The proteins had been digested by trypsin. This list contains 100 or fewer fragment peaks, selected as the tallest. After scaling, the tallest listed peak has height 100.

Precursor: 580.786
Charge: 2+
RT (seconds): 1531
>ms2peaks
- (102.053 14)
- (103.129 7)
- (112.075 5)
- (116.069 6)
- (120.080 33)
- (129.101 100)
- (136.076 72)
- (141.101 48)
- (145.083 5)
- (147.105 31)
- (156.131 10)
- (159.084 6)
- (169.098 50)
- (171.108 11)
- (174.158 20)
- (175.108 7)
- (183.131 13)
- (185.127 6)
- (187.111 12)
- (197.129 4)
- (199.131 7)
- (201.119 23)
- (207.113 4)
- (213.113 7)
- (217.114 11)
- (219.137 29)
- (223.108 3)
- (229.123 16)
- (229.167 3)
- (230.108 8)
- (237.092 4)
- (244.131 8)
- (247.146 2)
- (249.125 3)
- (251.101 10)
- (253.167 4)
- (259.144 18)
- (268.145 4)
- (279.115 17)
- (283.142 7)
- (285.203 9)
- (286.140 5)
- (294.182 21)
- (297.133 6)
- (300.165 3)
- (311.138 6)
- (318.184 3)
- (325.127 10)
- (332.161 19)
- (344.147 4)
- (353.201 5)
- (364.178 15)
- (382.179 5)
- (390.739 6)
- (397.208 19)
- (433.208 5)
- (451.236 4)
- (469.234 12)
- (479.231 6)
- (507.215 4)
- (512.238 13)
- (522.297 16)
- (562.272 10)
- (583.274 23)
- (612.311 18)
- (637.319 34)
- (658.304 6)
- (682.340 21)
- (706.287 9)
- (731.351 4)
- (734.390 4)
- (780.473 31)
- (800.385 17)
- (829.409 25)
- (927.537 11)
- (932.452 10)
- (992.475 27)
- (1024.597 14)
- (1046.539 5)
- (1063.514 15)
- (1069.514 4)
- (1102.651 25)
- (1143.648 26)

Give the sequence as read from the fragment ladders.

For the precursor at m/z 580.786 in charge state 2+, the neutral mass is 1159.557 Da.

From the C-terminus, the y series, with water plus one proton (19.018) as its origin:
y? 397.208: +378.190 = unidentified residues
y? 512.238: +115.030 = D
y? 583.274: +71.036 = A
y? 682.340: +99.066 = V
y? 829.409: +147.069 = F
y? 992.475: +163.066 = Y
y? 1063.514: +71.039 = A
Taking the last y ion from MH+ leaves 97.05 = P

b series, read from the N-terminus, starting from a proton (1.007):
b2 169.098: +168.091 = perhaps A + P (order unknown)
b3 332.161: +163.063 = Y
b4 479.231: +147.070 = F

Putting the steps together: PAYFVAD[378.190]. This is not a full sequence.

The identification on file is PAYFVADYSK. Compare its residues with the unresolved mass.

- YSK: calculated 378.190, observed 378.190
Total: 1159.555 Da calculated, 1159.557 Da from the precursor.

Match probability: 99%
Fragment annotation: 120.08 imm(F), 136.08 imm(Y), 141.10 a2, 169.10 b2, 286.14 internal-VAD, 318.18 internal-FVA, 332.16 b3, 382.18 internal-AYF, 397.21 y3, 433.21 internal-FVAD, 451.24 a4, 479.23 b4, 512.24 y4, 583.27 y5, 682.34 y6, 829.41 y7, 992.48 y8, 1063.51 y9